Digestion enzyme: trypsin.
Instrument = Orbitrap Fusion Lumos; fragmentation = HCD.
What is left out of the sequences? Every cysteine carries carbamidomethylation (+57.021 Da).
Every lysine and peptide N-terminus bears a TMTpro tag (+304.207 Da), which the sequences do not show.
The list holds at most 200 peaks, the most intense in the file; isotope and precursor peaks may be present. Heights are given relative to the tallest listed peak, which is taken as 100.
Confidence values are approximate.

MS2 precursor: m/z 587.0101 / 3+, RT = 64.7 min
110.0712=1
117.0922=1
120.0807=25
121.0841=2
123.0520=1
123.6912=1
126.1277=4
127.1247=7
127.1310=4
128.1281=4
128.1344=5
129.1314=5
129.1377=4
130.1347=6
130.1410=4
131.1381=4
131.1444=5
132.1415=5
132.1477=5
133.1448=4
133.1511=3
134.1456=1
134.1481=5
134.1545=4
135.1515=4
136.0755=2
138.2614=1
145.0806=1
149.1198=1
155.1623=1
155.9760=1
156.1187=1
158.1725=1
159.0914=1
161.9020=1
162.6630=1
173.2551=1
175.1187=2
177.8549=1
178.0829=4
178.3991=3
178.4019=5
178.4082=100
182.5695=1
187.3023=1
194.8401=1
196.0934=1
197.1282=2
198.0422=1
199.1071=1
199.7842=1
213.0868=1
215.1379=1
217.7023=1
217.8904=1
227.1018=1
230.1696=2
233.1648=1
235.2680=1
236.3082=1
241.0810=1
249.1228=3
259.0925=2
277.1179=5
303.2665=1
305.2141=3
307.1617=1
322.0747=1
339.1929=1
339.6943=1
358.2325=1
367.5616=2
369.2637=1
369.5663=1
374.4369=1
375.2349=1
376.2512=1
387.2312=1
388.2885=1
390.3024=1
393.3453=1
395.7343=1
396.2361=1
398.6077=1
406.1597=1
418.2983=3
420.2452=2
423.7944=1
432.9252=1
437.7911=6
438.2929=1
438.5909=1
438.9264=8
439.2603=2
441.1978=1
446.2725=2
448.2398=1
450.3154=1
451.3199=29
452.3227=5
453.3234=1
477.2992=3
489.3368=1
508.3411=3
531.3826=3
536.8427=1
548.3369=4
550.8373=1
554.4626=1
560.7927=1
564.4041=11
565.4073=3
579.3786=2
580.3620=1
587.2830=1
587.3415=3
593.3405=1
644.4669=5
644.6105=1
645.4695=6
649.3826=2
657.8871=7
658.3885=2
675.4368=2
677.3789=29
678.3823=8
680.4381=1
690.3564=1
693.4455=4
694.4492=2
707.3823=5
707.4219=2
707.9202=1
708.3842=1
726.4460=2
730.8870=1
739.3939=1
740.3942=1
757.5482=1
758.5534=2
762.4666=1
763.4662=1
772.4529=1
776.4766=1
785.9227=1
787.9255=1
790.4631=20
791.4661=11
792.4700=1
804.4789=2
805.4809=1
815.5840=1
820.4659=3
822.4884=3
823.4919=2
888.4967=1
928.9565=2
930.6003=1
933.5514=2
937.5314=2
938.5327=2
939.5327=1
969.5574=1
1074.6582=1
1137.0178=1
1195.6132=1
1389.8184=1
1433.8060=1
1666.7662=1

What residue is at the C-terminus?
It is lysine (K).

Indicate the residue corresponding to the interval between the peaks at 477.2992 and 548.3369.
The separation is 71.0377, consistent with alanine (A) at residue mass 71.0371.

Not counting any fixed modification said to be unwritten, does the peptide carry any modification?
No.

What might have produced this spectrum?
* ATAELFEELK [confident]

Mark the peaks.
imm F	120.0807
imm F 13C	121.0841
reporter ion	126.1277
reporter ion	127.1247
reporter ion	127.1310
reporter ion	128.1281
reporter ion	128.1344
reporter ion	129.1314
reporter ion	129.1377
reporter ion	130.1347
reporter ion	130.1410
reporter ion	131.1381
reporter ion	131.1444
reporter ion	132.1415
reporter ion	132.1477
reporter ion	133.1448
reporter ion	133.1511
reporter ion	134.1456
reporter ion	134.1481
reporter ion	134.1545
reporter ion	135.1515
intact tag	305.2141
b1	376.2512
internal FEE	406.1597
y1	451.3199
y1 13C	452.3227
y1 13C2	453.3234
b2	477.2992
b3	548.3369
y2	564.4041
y2 13C	565.4073
a4	649.3826
y3-18	675.4368
b4	677.3789
b4 13C	678.3823
y3	693.4455
y3 13C	694.4492
a5	762.4666
a5 13C	763.4662
b5-18	772.4529
b5	790.4631
b5 13C	791.4661
b5 13C2	792.4700
y4-18	804.4789
y4-18 13C	805.4809
y4	822.4884
y4 13C	823.4919
b6	937.5314
y5	969.5574
b8	1195.6132

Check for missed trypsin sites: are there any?
No.

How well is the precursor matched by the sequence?
The error is +1.4 ppm, given a calculated m/z of 587.0093.

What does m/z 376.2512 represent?
The peak at m/z 376.2512 is assigned to b1, which represents the first residue (A), charge 1+.

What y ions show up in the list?
y1, y2, y3, y4 and y5.